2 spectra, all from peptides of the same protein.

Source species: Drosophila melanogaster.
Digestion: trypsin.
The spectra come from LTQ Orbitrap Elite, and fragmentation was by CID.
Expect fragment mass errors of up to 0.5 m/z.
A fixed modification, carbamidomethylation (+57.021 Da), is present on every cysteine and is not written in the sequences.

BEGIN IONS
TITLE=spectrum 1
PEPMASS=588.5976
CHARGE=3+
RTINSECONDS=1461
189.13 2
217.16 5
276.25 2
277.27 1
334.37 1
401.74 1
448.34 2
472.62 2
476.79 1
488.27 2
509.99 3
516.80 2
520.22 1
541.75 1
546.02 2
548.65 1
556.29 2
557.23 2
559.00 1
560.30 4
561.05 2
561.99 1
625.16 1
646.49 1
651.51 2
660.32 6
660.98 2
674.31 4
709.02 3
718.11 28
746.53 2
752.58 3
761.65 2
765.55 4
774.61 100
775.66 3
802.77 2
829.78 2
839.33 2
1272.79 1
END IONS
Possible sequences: {"SELDEATTDKPEGDEK": 0.99}
Peak annotations: y2 (276.25), y6 (674.31), y9++ (509.99), y12++ (660.32), y13++ (718.11), y14++ (774.61), y14+++ (516.80), b2 (217.16), y13-H2O++ (709.02), y14-H2O++ (765.55), a2 (189.13)

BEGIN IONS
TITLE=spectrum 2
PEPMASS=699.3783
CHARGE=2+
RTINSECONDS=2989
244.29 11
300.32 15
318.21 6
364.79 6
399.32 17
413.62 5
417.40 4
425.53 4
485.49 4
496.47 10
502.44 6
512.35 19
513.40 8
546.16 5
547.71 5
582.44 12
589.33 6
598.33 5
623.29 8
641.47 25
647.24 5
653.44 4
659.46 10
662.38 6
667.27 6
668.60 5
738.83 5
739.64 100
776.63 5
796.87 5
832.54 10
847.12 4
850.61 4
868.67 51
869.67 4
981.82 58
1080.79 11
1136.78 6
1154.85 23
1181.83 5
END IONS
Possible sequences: {"SETVLEPEVAVPK": 0.99}
Peak annotations: y2 (244.29), y7 (739.64), y8 (868.67), y9 (981.82), y10 (1080.79), y11 (1181.83), b3 (318.21), b4 (417.40), b6 (659.46), b11 (1154.85), y5-NH3 (496.47), y8-H2O (850.61), y11-H2O++ (582.44), b3-H2O (300.32), b4-H2O (399.32), b5-H2O (512.35), b6-H2O (641.47), b11-H2O (1136.78), a5 (502.44), y8 iso1 (869.67)

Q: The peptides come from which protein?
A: Kismet, isoform C (kis, B7Z002).